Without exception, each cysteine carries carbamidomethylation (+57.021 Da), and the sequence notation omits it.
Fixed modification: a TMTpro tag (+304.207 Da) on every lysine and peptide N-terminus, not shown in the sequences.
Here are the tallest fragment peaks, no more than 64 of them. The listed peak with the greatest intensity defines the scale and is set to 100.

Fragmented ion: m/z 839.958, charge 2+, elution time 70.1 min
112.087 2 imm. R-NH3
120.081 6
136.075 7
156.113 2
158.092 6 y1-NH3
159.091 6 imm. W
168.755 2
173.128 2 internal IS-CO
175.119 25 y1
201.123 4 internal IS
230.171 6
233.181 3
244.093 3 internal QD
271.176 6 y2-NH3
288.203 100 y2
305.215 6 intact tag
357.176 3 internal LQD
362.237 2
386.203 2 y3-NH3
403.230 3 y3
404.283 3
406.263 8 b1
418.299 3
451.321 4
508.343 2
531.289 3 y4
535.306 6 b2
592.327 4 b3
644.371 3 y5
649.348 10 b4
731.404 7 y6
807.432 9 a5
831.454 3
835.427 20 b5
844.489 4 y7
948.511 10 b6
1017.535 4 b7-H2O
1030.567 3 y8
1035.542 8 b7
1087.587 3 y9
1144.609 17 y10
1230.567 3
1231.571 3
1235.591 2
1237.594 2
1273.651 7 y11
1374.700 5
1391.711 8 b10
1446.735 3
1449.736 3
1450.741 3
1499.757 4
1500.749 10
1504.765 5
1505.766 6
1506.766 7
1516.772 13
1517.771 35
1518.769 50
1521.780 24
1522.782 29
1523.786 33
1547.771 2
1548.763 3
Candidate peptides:
1) TEGGWISLQDLR: 0.99
Mods: only the fixed ones | Chemical formula: C68[13C]7H120N18[15N]2O23 | Bond coverage: 11 of 11 | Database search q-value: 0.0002 | Source protein: DNA polymerase subunit gamma-1 (POLG, P54098) | Measured neutral mass: 1677.901 Da

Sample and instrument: The biological source of the sample is Homo sapiens. Recorded for this sample: material: cells. The protease here was trypsin. Fragmentation: HCD.